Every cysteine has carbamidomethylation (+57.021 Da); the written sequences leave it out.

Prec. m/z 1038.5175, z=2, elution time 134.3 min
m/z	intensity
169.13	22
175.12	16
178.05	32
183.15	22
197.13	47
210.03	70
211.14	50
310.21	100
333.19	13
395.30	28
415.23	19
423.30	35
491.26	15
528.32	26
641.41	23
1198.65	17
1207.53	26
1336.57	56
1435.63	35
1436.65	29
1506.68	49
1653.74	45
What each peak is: 169.13 = int PV-CO; 175.12 = y1; 183.15 = a2; 197.13 = int PV; 211.14 = b2; 310.21 = b3; 333.19 = y3; 395.30 = a4; 423.30 = b4; 491.26 = y5; 641.41 = b6; 1207.53 = y11; 1336.57 = y12; 1435.63 = y13; 1506.68 = y14; 1653.74 = y15
Peptide: LPVIFAVENNHFGM[Oxidation]GTSAR
Assignment confidence: 0.99
Chemical formula: C92H142N26O27S | Calculated monoisotopic mass: 2075.0258 Da | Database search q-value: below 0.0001 | Protein: pyruvate dehydrogenase (acetyl-transferring) (LtaPh_1813400, A0A640KF87) | Location: 207-225 | Measured neutral mass: 2075.020 Da | Stretches of unproven order: L1-P2, N9-M14, G15-T16, S17-A18

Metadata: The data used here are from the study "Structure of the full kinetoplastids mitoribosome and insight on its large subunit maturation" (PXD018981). The study covers Leishmania tarentolae and Trypanosoma cruzi cruzi. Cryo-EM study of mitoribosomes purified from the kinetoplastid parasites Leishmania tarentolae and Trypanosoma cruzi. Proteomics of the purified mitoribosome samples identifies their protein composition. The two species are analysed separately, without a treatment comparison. Protein cleavage by trypsin. MS/MS acquired on Q Exactive.